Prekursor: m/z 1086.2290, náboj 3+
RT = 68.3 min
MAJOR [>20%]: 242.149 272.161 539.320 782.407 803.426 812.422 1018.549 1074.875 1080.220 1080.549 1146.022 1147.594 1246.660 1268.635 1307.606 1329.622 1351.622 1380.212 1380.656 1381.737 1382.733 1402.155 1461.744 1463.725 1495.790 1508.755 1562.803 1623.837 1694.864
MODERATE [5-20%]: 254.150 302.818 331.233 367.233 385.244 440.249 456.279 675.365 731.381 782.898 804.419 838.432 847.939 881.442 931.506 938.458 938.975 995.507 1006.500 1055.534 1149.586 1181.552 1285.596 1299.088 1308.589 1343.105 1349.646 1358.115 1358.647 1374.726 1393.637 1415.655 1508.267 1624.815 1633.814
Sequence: LQQENSILRDALNQATSQVESKQNTELAK
Reliability: confident, 99%
Runners-up: none found
Modified residues: none | Elemental formula: C135H230N42O51 | Calculated monoisotopic mass: 3255.6695 Da | Organism: Mus musculus | Observed mass: 3255.665 Da
Identified fragments:
b2: 242.15
y5-H2O 2+: 272.16
y3: 331.23
y6: 675.37
y13 2+: 731.38
y7: 803.43
b14 2+: 812.42
b15 2+: 847.94
y16 2+: 881.44
y8: 931.51
y17 2+: 938.46
y9: 1018.55
b19 2+: 1055.53
precursor-H2O 3+: 1080.22
precursor-NH3 3+: 1080.55
y10: 1147.59
y11: 1246.66
b11: 1268.64
y12: 1374.73
b12: 1381.74
b12 M+1: 1382.73
y13: 1461.74
b26 2+: 1463.73
b13: 1495.79
y27 2+: 1508.27
y14: 1562.80
b14: 1623.84
y15: 1633.81
b15: 1694.86

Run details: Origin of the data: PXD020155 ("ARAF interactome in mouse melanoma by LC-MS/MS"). The sample material stems from Mus musculus. Experimental condition: strain: NRAS-mutated mouse melanoma cells; material: cultured melanoma cells; medium: HAM F-12 with 10% fetal bovine serum; extract: anti-ARAF immunoprecipitation, on-bead tryptic digest. Digestion protease: trypsin. Instrument used: Q Exactive HF-X. Fragmentation used: HCD.